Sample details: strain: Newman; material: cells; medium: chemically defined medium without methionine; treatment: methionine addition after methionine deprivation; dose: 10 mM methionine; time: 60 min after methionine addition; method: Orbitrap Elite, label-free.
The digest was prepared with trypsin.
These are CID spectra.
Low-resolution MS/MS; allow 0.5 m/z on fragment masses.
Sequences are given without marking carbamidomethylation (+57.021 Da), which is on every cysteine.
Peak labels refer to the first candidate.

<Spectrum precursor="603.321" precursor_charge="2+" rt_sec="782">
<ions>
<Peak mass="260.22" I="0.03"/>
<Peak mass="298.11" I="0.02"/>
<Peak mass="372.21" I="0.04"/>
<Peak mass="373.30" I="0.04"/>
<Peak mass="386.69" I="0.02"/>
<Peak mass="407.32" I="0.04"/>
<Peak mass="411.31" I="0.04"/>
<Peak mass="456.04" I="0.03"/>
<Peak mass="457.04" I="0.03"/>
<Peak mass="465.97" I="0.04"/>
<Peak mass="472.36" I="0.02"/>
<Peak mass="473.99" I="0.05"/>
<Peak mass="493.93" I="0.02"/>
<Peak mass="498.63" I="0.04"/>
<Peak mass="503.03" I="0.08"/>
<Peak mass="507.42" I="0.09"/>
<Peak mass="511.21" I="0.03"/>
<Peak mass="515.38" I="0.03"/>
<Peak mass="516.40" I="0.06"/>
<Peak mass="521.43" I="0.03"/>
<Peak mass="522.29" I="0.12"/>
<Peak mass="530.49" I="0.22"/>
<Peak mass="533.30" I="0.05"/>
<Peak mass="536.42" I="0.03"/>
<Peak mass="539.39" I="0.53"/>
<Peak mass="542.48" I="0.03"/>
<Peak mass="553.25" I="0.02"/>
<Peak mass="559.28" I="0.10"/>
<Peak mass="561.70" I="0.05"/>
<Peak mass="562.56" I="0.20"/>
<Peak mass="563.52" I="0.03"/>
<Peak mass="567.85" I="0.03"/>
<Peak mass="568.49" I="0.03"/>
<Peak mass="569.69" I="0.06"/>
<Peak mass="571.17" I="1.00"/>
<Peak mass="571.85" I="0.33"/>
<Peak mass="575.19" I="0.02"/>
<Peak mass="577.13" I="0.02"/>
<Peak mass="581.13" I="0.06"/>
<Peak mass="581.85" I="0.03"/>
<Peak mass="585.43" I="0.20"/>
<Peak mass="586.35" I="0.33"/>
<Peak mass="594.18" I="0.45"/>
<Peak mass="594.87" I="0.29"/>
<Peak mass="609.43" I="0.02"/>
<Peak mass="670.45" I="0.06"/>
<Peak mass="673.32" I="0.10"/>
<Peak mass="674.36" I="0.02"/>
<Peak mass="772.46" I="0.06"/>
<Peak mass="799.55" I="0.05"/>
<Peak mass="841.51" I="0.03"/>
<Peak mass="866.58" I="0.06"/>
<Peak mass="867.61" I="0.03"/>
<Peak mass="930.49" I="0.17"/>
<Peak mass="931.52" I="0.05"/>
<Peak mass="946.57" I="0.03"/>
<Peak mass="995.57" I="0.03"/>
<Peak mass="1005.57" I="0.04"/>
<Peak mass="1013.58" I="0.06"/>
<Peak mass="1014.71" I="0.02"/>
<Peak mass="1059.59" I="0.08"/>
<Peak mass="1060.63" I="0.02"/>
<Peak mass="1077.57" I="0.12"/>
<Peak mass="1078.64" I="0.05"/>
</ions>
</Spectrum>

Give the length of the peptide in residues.
Length: 10 residues.

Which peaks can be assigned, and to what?
260.22 y(2); 386.69 y(6) 2+; 407.32 y(3); 515.38 b(5)-H2O; 516.40 b(5)-NH3; 530.49 b(9) 2+ or y(9)-H2O 2+; 533.30 b(5); 536.42 y(4); 539.39 y(9) 2+; 594.18 precursor-H2O 2+; 670.45 b(6); 673.32 y(5); 674.36 y(5) isotope; 772.46 y(6); 799.55 b(7); 930.49 y(8); 931.52 y(8) isotope; 946.57 b(8); 1077.57 y(9); 1078.64 y(9) isotope

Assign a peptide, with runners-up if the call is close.
1. KFGTVHEM[Oxidation]IK - confident, 99%

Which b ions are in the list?
b5, b6, b7 and b8.

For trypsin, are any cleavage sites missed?
Cleavage was missed after K1, for a total of 1.

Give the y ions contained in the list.
y2, y3, y4, y5, y6, y8 and y9.

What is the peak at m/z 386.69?
The peak at m/z 386.69 is y(6) 2+: the last 6 residues (VHEMIK), charge 2+.